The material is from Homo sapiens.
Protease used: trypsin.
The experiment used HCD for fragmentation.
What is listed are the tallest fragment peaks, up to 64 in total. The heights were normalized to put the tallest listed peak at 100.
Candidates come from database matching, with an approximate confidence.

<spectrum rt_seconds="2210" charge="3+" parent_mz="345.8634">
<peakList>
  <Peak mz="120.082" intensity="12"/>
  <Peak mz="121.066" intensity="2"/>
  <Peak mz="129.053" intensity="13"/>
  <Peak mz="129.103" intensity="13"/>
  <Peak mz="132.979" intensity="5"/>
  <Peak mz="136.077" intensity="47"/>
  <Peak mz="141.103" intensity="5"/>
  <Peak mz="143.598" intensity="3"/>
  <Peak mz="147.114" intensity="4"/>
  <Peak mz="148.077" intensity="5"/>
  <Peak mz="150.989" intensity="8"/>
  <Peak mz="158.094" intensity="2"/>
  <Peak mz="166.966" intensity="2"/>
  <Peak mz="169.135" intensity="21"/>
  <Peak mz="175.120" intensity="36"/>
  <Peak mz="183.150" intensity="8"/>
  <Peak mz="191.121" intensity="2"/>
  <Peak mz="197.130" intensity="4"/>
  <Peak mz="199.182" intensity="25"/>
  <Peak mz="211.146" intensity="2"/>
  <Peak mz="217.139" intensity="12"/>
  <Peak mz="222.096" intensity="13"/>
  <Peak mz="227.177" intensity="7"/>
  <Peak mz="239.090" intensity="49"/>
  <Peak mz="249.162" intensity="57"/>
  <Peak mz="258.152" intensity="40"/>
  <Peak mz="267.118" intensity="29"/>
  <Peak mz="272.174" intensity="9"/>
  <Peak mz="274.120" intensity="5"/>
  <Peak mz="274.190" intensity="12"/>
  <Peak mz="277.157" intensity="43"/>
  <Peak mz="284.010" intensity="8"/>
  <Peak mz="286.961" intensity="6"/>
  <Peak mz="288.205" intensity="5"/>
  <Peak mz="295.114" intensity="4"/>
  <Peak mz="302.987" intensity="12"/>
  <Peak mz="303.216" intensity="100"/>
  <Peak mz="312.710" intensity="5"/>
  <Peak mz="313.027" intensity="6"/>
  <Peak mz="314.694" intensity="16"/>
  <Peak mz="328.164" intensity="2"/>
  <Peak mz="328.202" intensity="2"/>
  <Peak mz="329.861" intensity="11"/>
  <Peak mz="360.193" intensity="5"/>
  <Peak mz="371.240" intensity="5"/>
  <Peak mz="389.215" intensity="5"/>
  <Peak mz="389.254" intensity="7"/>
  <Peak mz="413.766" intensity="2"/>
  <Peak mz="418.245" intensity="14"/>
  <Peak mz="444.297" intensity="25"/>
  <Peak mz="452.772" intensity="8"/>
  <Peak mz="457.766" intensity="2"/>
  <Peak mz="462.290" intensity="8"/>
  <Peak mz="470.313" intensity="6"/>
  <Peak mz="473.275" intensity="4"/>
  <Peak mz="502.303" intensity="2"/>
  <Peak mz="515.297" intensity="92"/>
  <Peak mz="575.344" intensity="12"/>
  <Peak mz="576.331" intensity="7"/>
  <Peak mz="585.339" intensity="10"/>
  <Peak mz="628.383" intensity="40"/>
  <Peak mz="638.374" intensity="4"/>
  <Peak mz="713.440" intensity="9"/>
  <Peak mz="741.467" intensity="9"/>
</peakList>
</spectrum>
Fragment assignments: y1 = 175.120, y2 = 303.216, y3 = 418.245, y4 = 515.297, y4++ = 258.152, y5 = 628.383, y5++ = 314.694, y6 = 741.467, y6++ = 371.240, y7++ = 452.772, b2 = 295.114, y1-NH3 = 158.094, y2-NH3++ = 143.598, a2 = 267.118, int LP-CO = 183.150, int LL-CO = 199.182, int LP = 211.146, int LL = 227.177, int YL-CO = 249.162, int YL = 277.157, Imm-Y = 136.077
Top candidate: MYLLPDKR (high)
Mods: none; Theoretical neutral mass: 1034.5583 Da; Matched intensity: 62%; Bonds covered: 7 of 7; Protein's organism: Homo sapiens; Order taken from the database: none